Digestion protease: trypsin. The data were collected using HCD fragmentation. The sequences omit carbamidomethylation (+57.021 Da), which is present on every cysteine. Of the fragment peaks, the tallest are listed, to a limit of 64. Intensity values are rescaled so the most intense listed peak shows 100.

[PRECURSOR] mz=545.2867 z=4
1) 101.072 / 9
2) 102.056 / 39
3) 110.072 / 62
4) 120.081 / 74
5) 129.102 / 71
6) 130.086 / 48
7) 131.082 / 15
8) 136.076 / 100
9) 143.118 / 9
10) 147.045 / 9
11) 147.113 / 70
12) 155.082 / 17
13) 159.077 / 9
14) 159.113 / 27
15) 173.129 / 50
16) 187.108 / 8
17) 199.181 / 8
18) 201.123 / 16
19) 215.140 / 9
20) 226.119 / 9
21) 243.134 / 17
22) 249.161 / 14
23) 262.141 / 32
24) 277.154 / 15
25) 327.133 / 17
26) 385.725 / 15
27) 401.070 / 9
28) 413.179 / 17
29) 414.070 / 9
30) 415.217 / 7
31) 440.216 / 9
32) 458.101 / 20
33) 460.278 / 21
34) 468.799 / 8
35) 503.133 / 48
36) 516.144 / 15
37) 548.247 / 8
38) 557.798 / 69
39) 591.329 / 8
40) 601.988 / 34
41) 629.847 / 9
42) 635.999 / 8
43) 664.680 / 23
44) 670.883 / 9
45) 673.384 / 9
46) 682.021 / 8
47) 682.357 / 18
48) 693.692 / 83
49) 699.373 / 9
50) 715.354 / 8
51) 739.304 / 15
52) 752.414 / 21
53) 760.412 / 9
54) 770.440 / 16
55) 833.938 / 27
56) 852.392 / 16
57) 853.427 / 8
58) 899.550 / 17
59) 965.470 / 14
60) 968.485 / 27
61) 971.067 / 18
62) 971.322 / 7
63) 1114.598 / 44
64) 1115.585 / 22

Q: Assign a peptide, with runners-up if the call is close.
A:
- VSSTHYYLLPERPPYLDK, probability 99%

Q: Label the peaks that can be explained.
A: Y immonium at 136.076; y17+++ at 693.692; y1-H2O+ at 129.102; y1+ at 147.113; y9++ at 557.798; H immonium at 110.072; y1-NH3+ at 130.086; y9+ at 1114.598; E immonium at 102.056; y14+++ at 601.988; y2+ at 262.141; a2+ at 159.113; y16+++ at 664.680; y12++ at 752.414; int. SSTH at 413.179; int. YY at 327.133; int. YL at 277.154; int. YL-CO at 249.161; int. YYL at 440.216; y11++ at 670.883; b2+ at 187.108

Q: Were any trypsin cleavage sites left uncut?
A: No missed cleavages.

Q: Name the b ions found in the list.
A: b2.